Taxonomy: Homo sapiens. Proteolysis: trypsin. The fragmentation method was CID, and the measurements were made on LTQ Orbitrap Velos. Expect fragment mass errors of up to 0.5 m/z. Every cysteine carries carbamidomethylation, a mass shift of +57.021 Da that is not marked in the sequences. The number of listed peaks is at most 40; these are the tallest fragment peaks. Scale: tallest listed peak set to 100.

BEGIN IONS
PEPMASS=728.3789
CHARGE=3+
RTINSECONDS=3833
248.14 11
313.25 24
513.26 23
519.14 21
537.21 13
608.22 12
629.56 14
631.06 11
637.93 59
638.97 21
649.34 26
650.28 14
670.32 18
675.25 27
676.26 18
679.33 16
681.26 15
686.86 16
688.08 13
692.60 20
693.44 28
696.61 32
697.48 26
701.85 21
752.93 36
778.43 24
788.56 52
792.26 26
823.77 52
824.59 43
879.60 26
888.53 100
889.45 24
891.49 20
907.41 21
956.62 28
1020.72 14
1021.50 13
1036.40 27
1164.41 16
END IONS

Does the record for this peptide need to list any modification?
Yes. The peptide carries the following: a heavy SILAC label on K4, a heavy SILAC label on K15 and a heavy SILAC label on R19.

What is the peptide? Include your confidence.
{"AAEK(+8.01)EAALVQQEEEK(+8.01)AEQR(+10.01)": 0.99}

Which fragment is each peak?
y2 (313.25) | y4 (513.26) | b5 (537.21) | b6 (608.22) | y16 3+ or y10-H2O 2+ (637.93) | y5 (649.34) | y5 13C (650.28) | b7 (679.33) | y17 3+ (681.26) | y11 2+ (696.61) | y12 2+ (752.93) | y6 (778.43) | y13 2+ (788.56) | b8 (792.26) | y14 2+ (823.77) | y15-H2O 2+ (879.60) | y15 2+ (888.53) | b9 (891.49) | y7 (907.41) | y16 2+ (956.62) | y8 (1036.40) | y9 (1164.41)

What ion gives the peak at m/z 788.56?
What appears at m/z 788.56 is y13 2+, namely the last 13 residues (ALVQQEEEKAEQR), charge 2+.

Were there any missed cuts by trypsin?
The peptide contains none.

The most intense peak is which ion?
m/z 888.53 represents y15 2+, namely the last 15 residues (EAALVQQEEEKAEQR), charge 2+.